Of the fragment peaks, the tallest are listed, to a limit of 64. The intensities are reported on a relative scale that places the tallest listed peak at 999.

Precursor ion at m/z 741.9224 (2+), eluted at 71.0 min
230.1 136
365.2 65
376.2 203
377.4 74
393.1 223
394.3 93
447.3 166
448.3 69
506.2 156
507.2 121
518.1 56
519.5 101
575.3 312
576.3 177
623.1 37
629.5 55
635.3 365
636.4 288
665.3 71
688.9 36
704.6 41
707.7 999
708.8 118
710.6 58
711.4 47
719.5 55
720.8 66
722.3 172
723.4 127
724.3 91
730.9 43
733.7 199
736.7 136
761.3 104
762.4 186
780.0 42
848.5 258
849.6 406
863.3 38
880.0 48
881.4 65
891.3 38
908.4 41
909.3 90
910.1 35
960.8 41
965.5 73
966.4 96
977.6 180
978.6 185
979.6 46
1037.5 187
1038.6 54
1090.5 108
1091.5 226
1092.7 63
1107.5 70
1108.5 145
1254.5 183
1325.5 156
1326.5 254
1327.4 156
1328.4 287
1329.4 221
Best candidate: [+229.1629]-YLESWGAAK[+229.1629] (confident, 99%)
Formula: C64[13C]8H109N13[15N]2O18; Precursor error: +1.2 ppm; Cleavages seen: 8 of 8; Precursor neutral mass: 1481.830 Da
Annotation:
b3+	635.3
y4+	575.3
y6+	848.5
b1+	393.1
y1+	376.2
y7+	977.6
b4+	722.3
y2+	447.3
b2+	506.2
y8+	1090.5
y5+	761.3
y1+ 13C	377.4
b6+	965.5
b8+	1107.5
y2+ 13C	448.3
a1+	365.2
b5+	908.4

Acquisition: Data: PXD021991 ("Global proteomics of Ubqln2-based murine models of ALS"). The study's record names Homo sapiens and Mus musculus. Sample conditions: material: hippocampus; tmt channels: Ubqln2 knockout and wild type littermates mixed; method: TMT10-plex SPS-MS3, Orbitrap Fusion; fraction: 2. For digestion, trypsin was used. Frag. method: CID. The fragment scans are low resolution (about ±0.5 m/z).